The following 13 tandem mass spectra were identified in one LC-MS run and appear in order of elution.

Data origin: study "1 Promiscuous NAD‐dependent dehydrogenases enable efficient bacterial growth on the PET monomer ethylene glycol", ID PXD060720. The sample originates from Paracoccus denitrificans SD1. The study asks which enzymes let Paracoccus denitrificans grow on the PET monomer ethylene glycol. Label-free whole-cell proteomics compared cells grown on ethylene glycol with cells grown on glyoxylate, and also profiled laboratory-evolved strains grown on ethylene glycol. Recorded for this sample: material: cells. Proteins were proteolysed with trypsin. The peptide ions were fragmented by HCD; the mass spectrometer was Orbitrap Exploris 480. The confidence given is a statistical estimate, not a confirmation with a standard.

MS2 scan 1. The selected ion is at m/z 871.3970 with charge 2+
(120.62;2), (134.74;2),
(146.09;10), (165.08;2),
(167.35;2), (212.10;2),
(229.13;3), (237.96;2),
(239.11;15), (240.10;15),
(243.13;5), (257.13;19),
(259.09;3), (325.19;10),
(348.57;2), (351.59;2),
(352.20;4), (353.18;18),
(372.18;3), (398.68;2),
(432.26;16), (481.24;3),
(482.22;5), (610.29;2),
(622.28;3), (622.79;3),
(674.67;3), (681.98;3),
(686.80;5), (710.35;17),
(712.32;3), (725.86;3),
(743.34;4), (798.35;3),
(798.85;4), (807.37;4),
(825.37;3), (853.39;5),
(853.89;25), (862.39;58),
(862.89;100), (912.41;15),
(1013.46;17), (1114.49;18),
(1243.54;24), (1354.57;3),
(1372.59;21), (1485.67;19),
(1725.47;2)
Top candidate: QQIEETTSDYDREK - 0.99
Formula: C71H112N20O31
Backbone bonds with an ion: 11 of 13
Taxon: Paracoccus denitrificans
Ion assignments: {"y3 +REK": 432.26, "y5 +YD": 710.35, "y6 +D": 825.37, "y7 +S": 912.41, "y8 +T": 1013.46, "y9 +T": 1114.49, "y10 +E": 1243.54, "y10^2": 622.28, "y11 +E": 1372.59, "y11^2": 686.80, "y12 +I": 1485.67, "y12^2": 743.34, "y13^2 +Q": 807.37, "b2 +QQ": 257.13, "b13^2": 798.35, "y11-18": 1354.57, "y13-17^2": 798.85, "b2-18": 239.11, "b2-17": 240.10, "b3-18": 352.20, "b3-17": 353.18, "b4-18": 481.24, "b4-17": 482.22, "b5-18": 610.29, "b6-17": 712.32, "a2": 229.13, "p-18^2": 862.39, "p-17^2": 862.89, "int(IE)": 243.13, "int(EE)": 259.09, "int(IEE)": 372.18}

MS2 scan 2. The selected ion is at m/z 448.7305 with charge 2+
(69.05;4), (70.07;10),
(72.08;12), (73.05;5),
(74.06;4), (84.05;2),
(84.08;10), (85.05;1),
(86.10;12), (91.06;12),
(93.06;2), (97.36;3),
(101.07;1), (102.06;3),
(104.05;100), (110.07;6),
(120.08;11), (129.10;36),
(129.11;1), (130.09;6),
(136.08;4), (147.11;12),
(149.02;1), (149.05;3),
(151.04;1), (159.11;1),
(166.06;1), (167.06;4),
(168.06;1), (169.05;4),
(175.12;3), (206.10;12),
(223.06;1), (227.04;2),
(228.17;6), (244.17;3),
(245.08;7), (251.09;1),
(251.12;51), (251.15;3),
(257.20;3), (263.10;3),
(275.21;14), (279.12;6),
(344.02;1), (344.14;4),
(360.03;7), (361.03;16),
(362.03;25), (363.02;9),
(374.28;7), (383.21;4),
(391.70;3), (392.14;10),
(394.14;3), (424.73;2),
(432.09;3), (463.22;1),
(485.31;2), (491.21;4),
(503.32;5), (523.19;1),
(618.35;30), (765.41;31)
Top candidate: MFDEVKK - 0.99
Formula: C40H65N9O12S
Backbone bonds with an ion: 6 of 6
Taxon: Paracoccus denitrificans
Ion assignments: {"y1 +K": 147.11, "y2 +K": 275.21, "y3 +V": 374.28, "y4 +E": 503.32, "y5 +D": 618.35, "y6 +F": 765.41, "y6^2": 383.21, "b2 +MF": 279.12, "b3 +D": 394.14, "b4 +E": 523.19, "y1-18": 129.10, "y1-17": 130.09, "y2-18": 257.20, "y4-18": 485.31, "a2": 251.12, "int(VK)": 228.17, "int(DE)": 245.08, "int(FD)": 263.10, "int(DEV)": 344.14, "int(FDE)": 392.14, "int(FDEV)": 491.21, "imm. V": 72.08, "imm. E-18": 84.05, "imm. K-17": 84.08, "imm. E": 102.06, "imm. M": 104.05, "imm. F": 120.08}

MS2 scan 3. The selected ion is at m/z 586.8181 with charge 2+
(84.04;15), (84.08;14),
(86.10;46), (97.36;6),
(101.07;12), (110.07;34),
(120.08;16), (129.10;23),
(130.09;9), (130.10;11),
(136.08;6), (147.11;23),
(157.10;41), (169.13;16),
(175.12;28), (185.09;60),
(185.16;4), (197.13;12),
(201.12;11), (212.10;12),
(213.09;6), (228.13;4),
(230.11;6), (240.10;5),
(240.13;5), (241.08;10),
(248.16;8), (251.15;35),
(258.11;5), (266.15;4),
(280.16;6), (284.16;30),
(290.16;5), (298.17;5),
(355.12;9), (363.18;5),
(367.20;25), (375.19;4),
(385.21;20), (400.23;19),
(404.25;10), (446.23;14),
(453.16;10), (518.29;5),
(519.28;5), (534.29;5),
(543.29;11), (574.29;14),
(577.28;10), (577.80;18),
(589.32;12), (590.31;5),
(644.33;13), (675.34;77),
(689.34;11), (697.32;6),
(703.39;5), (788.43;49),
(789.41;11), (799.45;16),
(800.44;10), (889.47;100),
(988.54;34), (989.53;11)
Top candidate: SPVTITQAAER - 0.99
Formula: C49H85N15O18
Backbone bonds with an ion: 9 of 10
Taxon: Paracoccus denitrificans
Ion assignments: {"y1 +R": 175.12, "y3 +AE": 375.19, "y4 +A": 446.23, "y5 +Q": 574.29, "y6 +T": 675.34, "y7 +I": 788.43, "y8 +T": 889.47, "y9 +V": 988.54, "y10^2 +P": 543.29, "b2 +SP": 185.09, "b3 +V": 284.16, "b4 +T": 385.21, "y10-18^2": 534.29, "b3-18": 266.15, "b4-18": 367.20, "a2": 157.10, "int(PV-28)": 169.13, "int(PV)": 197.13, "int(VT)": 201.12, "int(TQ-18)": 212.10, "int(TQ)": 230.11, "int(PVT-18)": 280.16, "int(PVT)": 298.17, "imm. E-18": 84.04, "imm. L/I": 86.10, "imm. Q": 101.07}

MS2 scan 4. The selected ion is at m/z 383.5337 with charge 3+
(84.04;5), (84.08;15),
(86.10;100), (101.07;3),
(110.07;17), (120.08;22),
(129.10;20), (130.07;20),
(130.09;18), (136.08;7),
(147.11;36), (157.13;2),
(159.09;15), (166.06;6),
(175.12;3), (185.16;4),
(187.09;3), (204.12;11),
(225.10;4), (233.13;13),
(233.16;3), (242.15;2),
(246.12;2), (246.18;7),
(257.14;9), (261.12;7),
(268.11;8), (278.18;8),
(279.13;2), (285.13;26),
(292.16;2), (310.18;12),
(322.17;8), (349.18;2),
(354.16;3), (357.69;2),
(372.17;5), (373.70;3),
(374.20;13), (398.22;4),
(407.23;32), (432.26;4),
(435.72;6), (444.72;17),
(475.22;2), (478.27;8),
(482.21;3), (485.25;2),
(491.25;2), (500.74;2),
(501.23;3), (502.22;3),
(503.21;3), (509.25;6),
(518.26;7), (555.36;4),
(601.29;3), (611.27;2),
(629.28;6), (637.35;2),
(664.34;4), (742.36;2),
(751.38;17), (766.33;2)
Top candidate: IFHSWAPYK - 0.99
Formula: C58H77N13O12
Backbone bonds with an ion: 8 of 8
Taxon: Paracoccus denitrificans
Ion assignments: {"y1 +K": 147.11, "y2 +Y": 310.18, "y3 +P": 407.23, "y3^2": 204.12, "y4 +A": 478.27, "y5 +W": 664.34, "y6 +S": 751.38, "y7^2 +H": 444.72, "y8^2 +F": 518.26, "b3 +IFH": 398.22, "b4 +S": 485.25, "b6 +WA": 742.36, "y1-18": 129.10, "y1-17": 130.09, "y2-18": 292.16, "y7-18^2": 435.72, "y8-18^2": 509.25, "a2": 233.16, "int(HS)": 225.10, "int(PY-28)": 233.13, "int(FH-28)": 257.14, "int(PY)": 261.12, "int(FH)": 285.13, "int(FHS-18)": 354.16, "int(FHS)": 372.17, "int(HSWA)": 482.21, "imm. K-17": 84.08, "imm. L/I": 86.10, "imm. H": 110.07, "imm. F": 120.08, "imm. Y": 136.08, "imm. W": 159.09}

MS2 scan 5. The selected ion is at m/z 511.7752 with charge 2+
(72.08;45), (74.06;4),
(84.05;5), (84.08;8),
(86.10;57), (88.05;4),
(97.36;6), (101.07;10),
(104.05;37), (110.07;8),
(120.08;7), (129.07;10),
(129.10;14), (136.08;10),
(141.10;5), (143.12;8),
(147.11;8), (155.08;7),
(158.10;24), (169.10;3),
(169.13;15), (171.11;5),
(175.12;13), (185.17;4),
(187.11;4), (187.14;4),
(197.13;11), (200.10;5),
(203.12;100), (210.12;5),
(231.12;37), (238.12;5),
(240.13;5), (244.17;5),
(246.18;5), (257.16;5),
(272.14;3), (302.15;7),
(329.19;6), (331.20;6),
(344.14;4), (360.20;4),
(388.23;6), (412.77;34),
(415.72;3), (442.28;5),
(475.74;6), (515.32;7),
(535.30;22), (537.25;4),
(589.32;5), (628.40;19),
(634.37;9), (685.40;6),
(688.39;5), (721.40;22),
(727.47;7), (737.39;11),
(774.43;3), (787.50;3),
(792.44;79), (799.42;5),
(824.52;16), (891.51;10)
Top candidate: MVASVFVNR - 0.99
Formula: C45H75N13O12S
Backbone bonds with an ion: 7 of 8
Taxon: Paracoccus denitrificans
Ion assignments: {"y1 +R": 175.12, "y3 +VN": 388.23, "y4 +F": 535.30, "y5 +V": 634.37, "y6 +S": 721.40, "y7 +A": 792.44, "y8 +V": 891.51, "b2 +MV": 231.12, "b3 +A": 302.15, "y2-17": 272.14, "y7-18": 774.43, "a2": 203.12, "int(VA-28)": 143.12, "int(SV-18)": 169.10, "int(VA)": 171.11, "int(SV)": 187.11, "imm. V": 72.08, "imm. M": 104.05, "imm. F": 120.08}
Probably mixed in: AGAPVLAISPK, 2+, precursor 512.31. Ions: b2 129.07, y1 147.11, b3 200.10, y2 244.17, y3 331.20, y5 515.32, y6 628.40, y7 727.47, y8 824.52

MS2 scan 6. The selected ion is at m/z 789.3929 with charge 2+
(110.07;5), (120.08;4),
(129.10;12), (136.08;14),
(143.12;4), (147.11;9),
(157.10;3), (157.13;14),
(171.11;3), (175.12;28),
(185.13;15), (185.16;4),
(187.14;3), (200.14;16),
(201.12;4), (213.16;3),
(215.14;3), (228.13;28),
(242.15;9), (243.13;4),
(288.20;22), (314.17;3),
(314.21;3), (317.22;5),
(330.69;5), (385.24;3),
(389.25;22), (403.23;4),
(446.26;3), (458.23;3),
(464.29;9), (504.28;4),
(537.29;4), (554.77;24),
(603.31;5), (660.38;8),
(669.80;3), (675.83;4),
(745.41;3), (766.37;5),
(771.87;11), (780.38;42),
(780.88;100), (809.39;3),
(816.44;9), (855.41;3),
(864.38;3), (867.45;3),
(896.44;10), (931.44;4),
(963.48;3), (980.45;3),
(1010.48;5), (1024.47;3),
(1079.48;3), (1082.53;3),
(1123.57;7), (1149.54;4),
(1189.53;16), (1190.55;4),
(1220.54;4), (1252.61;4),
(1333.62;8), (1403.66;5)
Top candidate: QVLEAMMDRDTLR - 0.99
Formula: C64H112N20O22S2
Backbone bonds with an ion: 7 of 12
Taxon: Paracoccus denitrificans
Ion assignments: {"y1 +R": 175.12, "y2 +L": 288.20, "y3 +T": 389.25, "y4 +D": 504.28, "y5 +R": 660.38, "y9^2": 554.77, "y11^2 +LE": 675.83, "b2 +QV": 228.13, "b10": 1189.53, "b12 +TL": 1403.66, "y10-17": 1220.54, "y11-17": 1333.62, "a2": 200.14, "p-18^2": 780.38, "p-17^2": 780.88, "int(VL-28)": 185.16, "int(TL-28)": 187.14, "int(VL)": 213.16, "int(TL)": 215.14, "int(LE)": 243.13, "int(LEA)": 314.17}

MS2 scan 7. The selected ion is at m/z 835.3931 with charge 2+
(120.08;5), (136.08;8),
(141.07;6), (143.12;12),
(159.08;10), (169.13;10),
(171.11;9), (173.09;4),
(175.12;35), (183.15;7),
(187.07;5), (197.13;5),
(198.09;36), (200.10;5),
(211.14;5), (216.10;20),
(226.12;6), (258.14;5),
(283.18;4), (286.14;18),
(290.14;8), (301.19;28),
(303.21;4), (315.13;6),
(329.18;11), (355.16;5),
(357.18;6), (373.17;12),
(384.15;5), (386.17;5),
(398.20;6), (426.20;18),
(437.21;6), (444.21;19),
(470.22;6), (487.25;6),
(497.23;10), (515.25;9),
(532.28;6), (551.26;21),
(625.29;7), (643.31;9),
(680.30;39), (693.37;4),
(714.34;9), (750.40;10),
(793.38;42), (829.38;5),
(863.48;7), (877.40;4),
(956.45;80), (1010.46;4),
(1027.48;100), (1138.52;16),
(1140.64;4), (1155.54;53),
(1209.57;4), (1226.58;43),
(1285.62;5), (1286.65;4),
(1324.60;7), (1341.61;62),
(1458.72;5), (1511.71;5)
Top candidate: ASGLDAQAYIENFDR - 0.99
Formula: C72H108N20O26
Backbone bonds with an ion: 13 of 14
Taxon: Paracoccus denitrificans
Ion assignments: {"y1 +R": 175.12, "y2 +D": 290.14, "y3 +F": 437.21, "y4 +N": 551.26, "y5 +E": 680.30, "y6 +I": 793.38, "y7 +Y": 956.45, "y8 +A": 1027.48, "y9 +Q": 1155.54, "y10 +A": 1226.58, "y11 +D": 1341.61, "y13 +GL": 1511.71, "b2 +AS": 159.08, "b3 +G": 216.10, "b4 +L": 329.18, "b5 +D": 444.21, "b6 +A": 515.25, "b7 +Q": 643.31, "b8 +A": 714.34, "b9 +Y": 877.40, "y8-17": 1010.46, "y9-17": 1138.52, "b2-18": 141.07, "b3-18": 198.09, "b5-18": 426.20, "b6-18": 497.23, "b7-18": 625.29, "a4": 301.19, "a6": 487.25, "int(GL-28)": 143.12, "int(GL)": 171.11, "int(DA)": 187.07, "int(AQ)": 200.10, "int(SGL)": 258.14, "int(GLD)": 286.14, "int(DAQ)": 315.13, "int(IEN)": 357.18, "int(SGLD)": 373.17, "int(DAQA)": 386.17, "imm. F": 120.08, "imm. Y": 136.08}

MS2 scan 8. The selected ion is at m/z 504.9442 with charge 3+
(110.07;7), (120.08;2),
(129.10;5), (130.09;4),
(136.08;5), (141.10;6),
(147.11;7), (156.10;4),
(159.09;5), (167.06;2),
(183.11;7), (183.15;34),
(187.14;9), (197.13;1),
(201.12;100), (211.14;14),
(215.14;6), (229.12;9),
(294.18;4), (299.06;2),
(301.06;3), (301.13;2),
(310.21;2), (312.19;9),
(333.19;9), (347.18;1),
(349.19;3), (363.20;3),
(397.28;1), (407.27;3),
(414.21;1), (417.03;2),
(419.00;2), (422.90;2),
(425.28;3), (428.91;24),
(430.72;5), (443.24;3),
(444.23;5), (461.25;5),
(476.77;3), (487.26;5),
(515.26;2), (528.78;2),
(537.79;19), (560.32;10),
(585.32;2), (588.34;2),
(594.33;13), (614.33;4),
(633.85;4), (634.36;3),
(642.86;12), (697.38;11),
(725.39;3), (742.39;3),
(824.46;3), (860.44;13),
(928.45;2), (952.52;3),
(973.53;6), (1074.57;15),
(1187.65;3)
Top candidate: DLPLTLYHVQWK - 0.99
Formula: C73H109N17O18
Backbone bonds with an ion: 10 of 11
Taxon: Paracoccus denitrificans
Ion assignments: {"y1 +K": 147.11, "y2 +W": 333.19, "y3 +Q": 461.25, "y4 +V": 560.32, "y5 +H": 697.38, "y5^2": 349.19, "y6 +Y": 860.44, "y6^2": 430.72, "y7 +L": 973.53, "y7^2": 487.26, "y8 +T": 1074.57, "y8^2": 537.79, "y9 +L": 1187.65, "y9^2": 594.33, "y10^2 +P": 642.86, "y10^3": 428.91, "b2 +DL": 229.12, "y1-18": 129.10, "y1-17": 130.09, "y3-18": 443.24, "y3-17": 444.23, "y8-18^2": 528.78, "y9-18^2": 585.32, "y10-18^2": 633.85, "a2": 201.12, "int(LP-28)": 183.15, "int(LT-28)": 187.14, "int(LT-18)": 197.13, "int(LP)": 211.14, "int(LT)": 215.14, "int(PLT-18)": 294.18, "int(YH)": 301.13, "int(PLT)": 312.19, "int(LYH)": 414.21, "int(LPLT)": 425.28, "int(TLYH)": 515.26, "int(PLTLY)": 588.34, "int(PLTLYH)": 725.39, "imm. H": 110.07, "imm. Y": 136.08, "imm. W": 159.09}

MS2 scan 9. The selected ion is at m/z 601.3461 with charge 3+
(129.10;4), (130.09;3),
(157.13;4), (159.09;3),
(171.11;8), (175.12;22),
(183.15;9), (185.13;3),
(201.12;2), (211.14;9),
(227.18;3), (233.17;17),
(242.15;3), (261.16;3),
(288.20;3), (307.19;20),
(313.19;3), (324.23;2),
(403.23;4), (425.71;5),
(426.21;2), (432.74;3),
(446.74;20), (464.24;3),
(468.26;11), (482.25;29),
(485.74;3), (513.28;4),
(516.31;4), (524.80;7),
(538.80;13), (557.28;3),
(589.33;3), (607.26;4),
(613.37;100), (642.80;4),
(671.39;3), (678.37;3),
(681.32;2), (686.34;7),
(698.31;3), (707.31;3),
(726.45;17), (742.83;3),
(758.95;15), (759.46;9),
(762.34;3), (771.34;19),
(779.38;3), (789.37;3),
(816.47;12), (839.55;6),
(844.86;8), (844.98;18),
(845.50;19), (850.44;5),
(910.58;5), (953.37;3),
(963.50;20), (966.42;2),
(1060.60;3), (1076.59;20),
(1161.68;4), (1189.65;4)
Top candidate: LGDARPGPQALLPILDR - 0.99
Formula: C80H136N24O23
Backbone bonds with an ion: 10 of 16
Taxon: Paracoccus denitrificans
Ion assignments: {"y1 +R": 175.12, "y3 +LD": 403.23, "y5 +PI": 613.37, "y5^2": 307.19, "y6 +L": 726.45, "y7 +L": 839.55, "y8 +A": 910.58, "y14^2": 758.95, "y15^2 +D": 816.47, "y16^2 +G": 844.98, "b2 +LG": 171.11, "b5 +DAR": 513.28, "b9^2": 446.74, "b10 +A": 963.50, "b10^2": 482.25, "b11 +L": 1076.59, "b11^2": 538.80, "int(AL-28)": 157.13, "int(LP-28)": 183.15, "int(AL)": 185.13, "int(LP)": 211.14, "int(LL)": 227.18, "int(QAL)": 313.19, "int(LLP)": 324.23}

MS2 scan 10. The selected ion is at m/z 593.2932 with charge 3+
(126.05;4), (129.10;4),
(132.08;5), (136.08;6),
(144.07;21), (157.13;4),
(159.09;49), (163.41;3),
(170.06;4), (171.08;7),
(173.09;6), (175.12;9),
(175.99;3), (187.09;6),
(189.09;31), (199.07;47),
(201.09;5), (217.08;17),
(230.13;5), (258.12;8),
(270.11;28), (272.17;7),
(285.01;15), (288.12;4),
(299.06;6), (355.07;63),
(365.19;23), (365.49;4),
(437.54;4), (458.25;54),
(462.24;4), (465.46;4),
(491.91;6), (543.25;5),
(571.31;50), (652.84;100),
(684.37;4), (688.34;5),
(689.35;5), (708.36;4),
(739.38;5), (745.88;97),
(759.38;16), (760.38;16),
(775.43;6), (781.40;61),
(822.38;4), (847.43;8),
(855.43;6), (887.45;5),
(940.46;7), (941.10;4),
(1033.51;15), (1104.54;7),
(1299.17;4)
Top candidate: DTAWYAIIDRDWPR - 0.99
Formula: C82H116N22O23
Backbone bonds with an ion: 8 of 13
Taxon: Paracoccus denitrificans
Ion assignments: {"y1 +R": 175.12, "y2 +P": 272.17, "y3 +W": 458.25, "y5^2 +RD": 365.19, "y9^2": 571.31, "y10^2 +Y": 652.84, "y11^2 +W": 745.88, "y12^2 +A": 781.40, "b2 +DT": 217.08, "b3 +A": 288.12, "y7-17": 940.46, "b2-18": 199.07, "b3-18": 270.11, "a2": 189.09, "int(TA)": 173.09, "int(AW-28)": 230.13, "int(AW)": 258.12, "imm. Y": 136.08, "imm. W": 159.09}

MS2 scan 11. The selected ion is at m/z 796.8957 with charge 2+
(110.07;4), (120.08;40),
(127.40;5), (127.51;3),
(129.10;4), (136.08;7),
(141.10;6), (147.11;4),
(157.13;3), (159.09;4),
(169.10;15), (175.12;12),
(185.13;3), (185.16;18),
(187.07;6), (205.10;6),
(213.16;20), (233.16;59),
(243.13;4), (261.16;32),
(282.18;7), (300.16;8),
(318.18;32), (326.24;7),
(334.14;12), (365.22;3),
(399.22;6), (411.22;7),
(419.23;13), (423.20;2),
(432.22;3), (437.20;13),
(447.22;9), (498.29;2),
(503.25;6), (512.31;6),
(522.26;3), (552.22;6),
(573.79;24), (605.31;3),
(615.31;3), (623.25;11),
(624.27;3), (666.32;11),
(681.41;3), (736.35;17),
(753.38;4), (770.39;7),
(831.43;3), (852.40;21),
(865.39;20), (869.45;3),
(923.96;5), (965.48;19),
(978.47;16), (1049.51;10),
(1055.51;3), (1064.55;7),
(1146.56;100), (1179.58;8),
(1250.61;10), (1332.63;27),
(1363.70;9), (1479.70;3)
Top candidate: LFGEPALELADMMR - 0.99
Formula: C70H113N17O21S2
Backbone bonds with an ion: 11 of 13
Taxon: Paracoccus denitrificans
Ion assignments: {"y1 +R": 175.12, "y3 +MM": 437.20, "y4 +D": 552.22, "y6 +LA": 736.35, "y7 +E": 865.39, "y8 +L": 978.47, "y9 +A": 1049.51, "y10 +P": 1146.56, "y10^2": 573.79, "y12 +GE": 1332.63, "y13 +F": 1479.70, "b2 +LF": 261.16, "b3 +G": 318.18, "b4 +E": 447.22, "b6 +PA": 615.31, "a2": 233.16, "a4": 419.23, "int(PA-28)": 141.10, "int(AL-28)": 157.13, "int(PA)": 169.10, "int(AL)": 185.13, "int(GE)": 187.07, "int(FG)": 205.10, "int(LE)": 243.13, "int(PAL)": 282.18, "int(LAD)": 300.16, "int(FGE)": 334.14, "int(EPAL)": 411.22, "imm. F": 120.08}

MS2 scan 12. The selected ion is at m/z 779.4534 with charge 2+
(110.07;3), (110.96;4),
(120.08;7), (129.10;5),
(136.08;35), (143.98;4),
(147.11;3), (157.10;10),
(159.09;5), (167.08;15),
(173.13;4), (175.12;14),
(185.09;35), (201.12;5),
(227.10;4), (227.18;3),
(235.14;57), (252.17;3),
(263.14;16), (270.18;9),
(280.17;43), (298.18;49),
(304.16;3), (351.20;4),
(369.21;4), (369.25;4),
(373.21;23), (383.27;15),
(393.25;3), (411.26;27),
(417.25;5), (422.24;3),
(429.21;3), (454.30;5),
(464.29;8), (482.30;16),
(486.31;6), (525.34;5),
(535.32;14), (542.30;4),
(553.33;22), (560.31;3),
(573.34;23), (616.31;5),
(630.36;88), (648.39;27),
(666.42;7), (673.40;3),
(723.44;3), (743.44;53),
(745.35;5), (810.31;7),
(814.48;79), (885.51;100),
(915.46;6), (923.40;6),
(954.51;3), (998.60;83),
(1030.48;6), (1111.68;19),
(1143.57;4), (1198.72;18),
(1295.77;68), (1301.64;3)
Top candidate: YVPSILAAIGGVIER - 0.99
Formula: C72H120N18O20
Backbone bonds with an ion: 12 of 14
Taxon: Paracoccus denitrificans
Ion assignments: {"y1 +R": 175.12, "y2 +E": 304.16, "y3 +I": 417.25, "y5 +GV": 573.34, "y6 +G": 630.36, "y7 +I": 743.44, "y8 +A": 814.48, "y9 +A": 885.51, "y10 +L": 998.60, "y11 +I": 1111.68, "y12 +S": 1198.72, "y13 +P": 1295.77, "y13^2": 648.39, "b2 +YV": 263.14, "b5 +PSI": 560.31, "b6 +L": 673.40, "b4-18": 429.21, "b5-18": 542.30, "a2": 235.14, "int(GV-28)": 129.10, "int(GV)": 157.10, "int(PS-18)": 167.08, "int(SI-28)": 173.13, "int(PS)": 185.09, "int(SI)": 201.12, "int(IL)": 227.18, "int(GVI)": 270.18, "int(PSI-18)": 280.17, "int(PSI)": 298.18, "int(ILAA)": 369.25, "int(PSIL)": 411.26, "int(PSILA)": 482.30, "int(PSILAA)": 553.33, "imm. Y": 136.08}

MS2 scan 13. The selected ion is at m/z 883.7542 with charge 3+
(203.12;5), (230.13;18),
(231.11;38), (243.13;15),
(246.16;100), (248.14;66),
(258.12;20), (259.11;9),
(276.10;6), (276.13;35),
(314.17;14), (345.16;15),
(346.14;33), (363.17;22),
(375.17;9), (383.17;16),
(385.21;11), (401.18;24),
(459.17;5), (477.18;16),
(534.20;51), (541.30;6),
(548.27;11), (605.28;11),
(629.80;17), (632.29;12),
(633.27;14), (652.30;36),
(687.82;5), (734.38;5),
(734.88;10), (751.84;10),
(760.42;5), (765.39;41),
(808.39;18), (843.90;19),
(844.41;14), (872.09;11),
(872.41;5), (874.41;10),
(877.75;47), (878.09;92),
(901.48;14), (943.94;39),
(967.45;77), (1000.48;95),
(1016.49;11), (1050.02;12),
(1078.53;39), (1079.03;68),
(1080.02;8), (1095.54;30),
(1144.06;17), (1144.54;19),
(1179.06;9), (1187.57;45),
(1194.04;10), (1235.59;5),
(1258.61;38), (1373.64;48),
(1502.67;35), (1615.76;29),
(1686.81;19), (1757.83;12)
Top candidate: QFSMGVLEAALEDYKSDLGSFDAR - 0.99
Formula: C116H177N29O40S
Backbone bonds with an ion: 17 of 23
Taxon: Paracoccus denitrificans
Ion assignments: {"y2 +AR": 246.16, "y6": 652.30, "y7 +L": 765.39, "y9 +SD": 967.45, "y10 +K": 1095.54, "y10^2": 548.27, "y11 +Y": 1258.61, "y11^2": 629.80, "y12 +D": 1373.64, "y13 +E": 1502.67, "y13^2": 751.84, "y14 +L": 1615.76, "y14^2": 808.39, "y15 +A": 1686.81, "y15^2": 843.90, "y16 +A": 1757.83, "y17^2 +E": 943.94, "y18^2 +L": 1000.48, "y19^2 +V": 1050.02, "y20^2 +G": 1078.53, "y21^2 +M": 1144.06, "y22^2 +S": 1187.57, "b2 +QF": 276.13, "b3 +S": 363.17, "y22-17^2": 1179.06, "b2-18": 258.12, "b2-17": 259.11, "b3-18": 345.16, "b3-17": 346.14, "b4-17": 477.18, "b5-17": 534.20, "b6-18": 632.29, "b6-17": 633.27, "b8-18": 874.41, "b10-18": 1016.49, "b22-17^2": 1194.04, "a2": 248.14, "p-18^3": 877.75, "p-17^3": 878.09, "int(LE)": 243.13, "int(LEA)": 314.17, "int(SMGV)": 375.17, "int(LEAA)": 385.21, "y20^2 isotope": 1079.03}